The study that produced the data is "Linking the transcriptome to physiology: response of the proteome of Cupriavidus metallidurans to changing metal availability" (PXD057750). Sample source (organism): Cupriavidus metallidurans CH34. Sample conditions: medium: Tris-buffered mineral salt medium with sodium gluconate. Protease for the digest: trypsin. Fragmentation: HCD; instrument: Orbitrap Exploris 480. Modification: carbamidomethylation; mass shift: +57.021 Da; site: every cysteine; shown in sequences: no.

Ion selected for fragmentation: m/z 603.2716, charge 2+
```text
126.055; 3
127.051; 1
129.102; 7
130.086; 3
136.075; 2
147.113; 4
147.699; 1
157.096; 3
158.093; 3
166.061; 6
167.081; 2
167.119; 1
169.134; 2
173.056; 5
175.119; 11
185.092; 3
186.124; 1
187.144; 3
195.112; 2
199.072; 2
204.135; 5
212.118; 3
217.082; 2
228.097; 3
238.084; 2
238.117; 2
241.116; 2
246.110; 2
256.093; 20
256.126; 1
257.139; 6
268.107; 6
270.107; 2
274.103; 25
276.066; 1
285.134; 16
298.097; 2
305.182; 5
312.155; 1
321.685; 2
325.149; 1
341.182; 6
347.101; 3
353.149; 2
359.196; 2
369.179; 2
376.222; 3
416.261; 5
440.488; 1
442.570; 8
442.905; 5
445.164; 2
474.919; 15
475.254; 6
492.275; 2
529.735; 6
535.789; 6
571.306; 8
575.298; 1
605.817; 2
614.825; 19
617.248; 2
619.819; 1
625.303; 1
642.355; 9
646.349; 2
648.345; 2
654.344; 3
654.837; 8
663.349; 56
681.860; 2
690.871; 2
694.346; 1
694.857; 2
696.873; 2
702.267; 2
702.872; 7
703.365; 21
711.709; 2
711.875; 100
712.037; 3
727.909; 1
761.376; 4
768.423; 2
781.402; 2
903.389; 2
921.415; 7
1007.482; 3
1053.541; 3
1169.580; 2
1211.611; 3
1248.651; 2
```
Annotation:
- 147.113: y1
- 204.135: y2
- 305.182: y3
- 376.222: y4
- 646.349: y7
- 761.376: y8
- 921.415: y9
- 529.735: y10++
- 285.134: b2
- 445.164: b3
- 702.267: b6
- 129.102: y1-H2O
- 130.086: y1-NH3
- 186.124: y2-H2O
- 359.196: y4-NH3
- 903.389: y9-H2O
- 257.139: a2
What it could be:
- FHCDAAQATGK (confidence 0.90)
PTMs: only the fixed ones
Elemental formula: C50H76N16O17S
Precursor error: -0.7 ppm
Matched intensity: 14%
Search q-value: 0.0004
Measured neutral mass: 1204.529 Da
Order not fixed by the main ion series: none